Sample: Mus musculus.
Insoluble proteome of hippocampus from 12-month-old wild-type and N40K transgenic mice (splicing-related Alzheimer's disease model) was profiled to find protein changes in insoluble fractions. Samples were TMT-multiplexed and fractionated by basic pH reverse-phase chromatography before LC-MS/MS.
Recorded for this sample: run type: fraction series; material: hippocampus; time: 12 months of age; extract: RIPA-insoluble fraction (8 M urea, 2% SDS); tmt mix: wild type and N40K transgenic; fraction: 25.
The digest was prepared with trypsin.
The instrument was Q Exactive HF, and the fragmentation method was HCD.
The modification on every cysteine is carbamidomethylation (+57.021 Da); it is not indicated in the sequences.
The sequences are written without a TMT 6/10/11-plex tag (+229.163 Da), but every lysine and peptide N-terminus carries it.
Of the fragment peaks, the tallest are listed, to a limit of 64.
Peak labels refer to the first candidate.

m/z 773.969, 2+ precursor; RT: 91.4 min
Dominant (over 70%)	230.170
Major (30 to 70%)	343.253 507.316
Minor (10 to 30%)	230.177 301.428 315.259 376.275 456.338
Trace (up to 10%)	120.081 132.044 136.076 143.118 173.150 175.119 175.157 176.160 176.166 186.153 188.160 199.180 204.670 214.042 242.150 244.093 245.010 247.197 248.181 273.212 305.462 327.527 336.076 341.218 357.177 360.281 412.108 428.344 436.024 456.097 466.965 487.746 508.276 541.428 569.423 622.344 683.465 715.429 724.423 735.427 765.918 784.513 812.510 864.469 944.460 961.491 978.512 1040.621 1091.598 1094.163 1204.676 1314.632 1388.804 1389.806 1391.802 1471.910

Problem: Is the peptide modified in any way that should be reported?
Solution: Negative.

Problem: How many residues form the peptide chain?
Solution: The peptide is 9 residues long.

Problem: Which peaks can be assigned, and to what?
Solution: 230.17: whole tag, 244.09: int(NE), 315.26: a1+, 341.22: int(LLN), 343.25: b1+, 357.18: int(LNE), 376.28: y1+, 428.34: a2+, 456.34: b2+, 507.32: y2+, 541.43: a3+, 569.42: b3+, 622.34: y3+, 683.47: b4+, 735.43: y4+, 784.51: a5+, 812.51: b5+, 864.47: y5+, 961.49: y6-NH3+, 978.51: y6+, 1040.62: b7+, 1091.60: y7+, 1204.68: y8+

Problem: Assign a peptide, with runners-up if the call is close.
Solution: LLLNELDMK (prob. 99%)

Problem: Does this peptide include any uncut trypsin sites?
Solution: No, none.

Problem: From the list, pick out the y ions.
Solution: y1, y2, y3, y4, y5, y6, y7 and y8.

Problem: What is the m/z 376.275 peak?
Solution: The peak at m/z 376.275 is the ion y1+, which here means the last residue (K), charge 1+.

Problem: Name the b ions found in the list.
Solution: b1, b2, b3, b4, b5 and b7.